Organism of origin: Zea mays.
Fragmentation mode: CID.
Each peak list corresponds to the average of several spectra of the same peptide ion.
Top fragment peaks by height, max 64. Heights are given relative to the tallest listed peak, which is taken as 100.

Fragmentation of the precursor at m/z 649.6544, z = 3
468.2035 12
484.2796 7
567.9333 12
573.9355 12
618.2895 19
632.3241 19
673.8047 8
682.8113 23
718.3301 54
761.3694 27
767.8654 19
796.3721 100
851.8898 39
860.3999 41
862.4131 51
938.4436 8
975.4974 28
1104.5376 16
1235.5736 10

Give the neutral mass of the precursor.
1945.941 Da. Working: subtract the proton mass 1.00728 from the m/z, then multiply by 3.

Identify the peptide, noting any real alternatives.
{"AGVQGVAEMELTEEEAKR": "99%"}

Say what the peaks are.
- y(14)++, 796.3721
- y(12)++, 718.3301
- y(7)+, 862.4131
- y(15)++, 860.3999
- y(15)-NH3++, 851.8898
- y(8)+, 975.4974
- y(6)+, 761.3694
- y(11)++, 682.8113
- y(13)++, 767.8654
- y(10)++, 618.2895
- y(5)+, 632.3241
- y(9)+, 1104.5376
- y(15)+++, 573.9355
- y(10)+, 1235.5736
- y(11)-H2O++, 673.8047
- y(17)++, 938.4436